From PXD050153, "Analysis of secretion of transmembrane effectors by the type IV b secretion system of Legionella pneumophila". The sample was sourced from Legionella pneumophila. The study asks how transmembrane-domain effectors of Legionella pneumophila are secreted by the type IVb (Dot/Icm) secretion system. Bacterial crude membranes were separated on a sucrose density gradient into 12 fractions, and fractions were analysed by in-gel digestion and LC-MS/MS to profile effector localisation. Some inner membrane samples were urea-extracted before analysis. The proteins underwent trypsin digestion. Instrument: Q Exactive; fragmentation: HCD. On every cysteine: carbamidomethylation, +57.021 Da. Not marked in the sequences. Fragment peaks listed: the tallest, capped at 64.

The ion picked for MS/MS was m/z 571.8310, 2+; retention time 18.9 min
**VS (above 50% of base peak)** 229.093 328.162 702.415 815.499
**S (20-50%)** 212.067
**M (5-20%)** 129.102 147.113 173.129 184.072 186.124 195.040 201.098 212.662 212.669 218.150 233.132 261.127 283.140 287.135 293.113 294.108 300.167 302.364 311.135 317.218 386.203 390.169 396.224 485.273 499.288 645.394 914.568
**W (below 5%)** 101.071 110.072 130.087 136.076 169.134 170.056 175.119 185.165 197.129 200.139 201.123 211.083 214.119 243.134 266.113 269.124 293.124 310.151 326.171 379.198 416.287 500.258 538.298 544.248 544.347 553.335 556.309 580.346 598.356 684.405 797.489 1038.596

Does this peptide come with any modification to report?
The answer is no.

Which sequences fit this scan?
NNVIGTQVVAK - very strong

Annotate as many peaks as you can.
{"b2": 229.09, "y8": 815.50, "y7": 702.42, "b3": 328.16, "b2-NH3": 212.07, "y9": 914.57, "b3-NH3": 311.14, "internal GTQV": 386.20, "y3": 317.22, "y1-H2O": 129.10, "y2": 218.15, "a2": 201.10, "y1": 147.11, "a3": 300.17, "internal GTQ": 287.14, "y6": 645.39, "internal NV-CO": 186.12, "y4": 416.29, "internal GTQ-H2O": 269.12, "Q immonium": 101.07, "y1-NH3": 130.09, "y2-H2O": 200.14, "y8-H2O": 797.49, "y5": 544.35, "y2-NH3": 201.12, "b3-H2O": 310.15, "y7-H2O": 684.41, "b2-H2O": 211.08, "internal NV": 214.12}

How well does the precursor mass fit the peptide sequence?
Error +1.7 ppm vs. calculated m/z 571.8300.

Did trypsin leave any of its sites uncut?
No missed cleavages.

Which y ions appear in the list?
y1, y2, y3, y4, y5, y6, y7, y8 and y9.